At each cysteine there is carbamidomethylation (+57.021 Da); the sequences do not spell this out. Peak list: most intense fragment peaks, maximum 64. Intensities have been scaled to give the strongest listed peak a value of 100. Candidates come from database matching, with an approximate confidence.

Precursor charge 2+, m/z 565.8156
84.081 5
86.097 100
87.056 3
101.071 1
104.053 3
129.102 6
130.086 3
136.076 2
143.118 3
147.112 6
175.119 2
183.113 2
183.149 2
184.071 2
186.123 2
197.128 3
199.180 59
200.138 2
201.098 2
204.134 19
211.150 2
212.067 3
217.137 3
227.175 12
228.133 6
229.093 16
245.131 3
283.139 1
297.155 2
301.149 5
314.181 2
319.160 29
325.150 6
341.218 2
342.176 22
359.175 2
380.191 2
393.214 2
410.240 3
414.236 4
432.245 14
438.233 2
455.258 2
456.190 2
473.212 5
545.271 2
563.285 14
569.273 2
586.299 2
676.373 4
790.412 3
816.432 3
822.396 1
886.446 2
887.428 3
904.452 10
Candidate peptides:
- LINNIMLDGK: strong
- LINNIMIDGK: very weak
I/L variants: identical fragment masses.
Mods: none; Precursor mass error: +0.1 ppm; Bond coverage: 8 of 9; Measured neutral mass: 1129.617 Da
Annotation, taking the likeliest candidate:
- immonium K-NH3, 84.08
- immonium L/I, 86.10
- immonium N, 87.06
- immonium M, 104.05
- y1-H2O, 129.10
- y1-NH3, 130.09
- y1, 147.11
- y2-H2O, 186.12
- a2, 199.18
- IN-CO internal, 200.14
- NN-CO internal, 201.10
- y2, 204.13
- IM-CO internal, 217.14
- b2, 227.18
- IN internal, 228.13
- NN internal, 229.09
- IM internal, 245.13
- y3-H2O, 301.15
- y3, 319.16
- b3, 341.22
- INN internal, 342.18
- NIM internal, 359.18
- y4-H2O, 414.24
- y4, 432.25
- b4-NH3, 438.23
- b4, 455.26
- y5-H2O, 545.27
- y5, 563.29
- y6, 676.37
- y7, 790.41
- y8-H2O, 886.45
- y8-NH3, 887.43
- y8, 904.45

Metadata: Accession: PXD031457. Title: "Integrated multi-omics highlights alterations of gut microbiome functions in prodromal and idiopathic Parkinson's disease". Sample conditions: organism: human gut metagenome; material: feces; clinical group: idiopathic REM sleep behaviour disorder. The digestion used trypsin. Mass spectrometer: Q Exactive HF.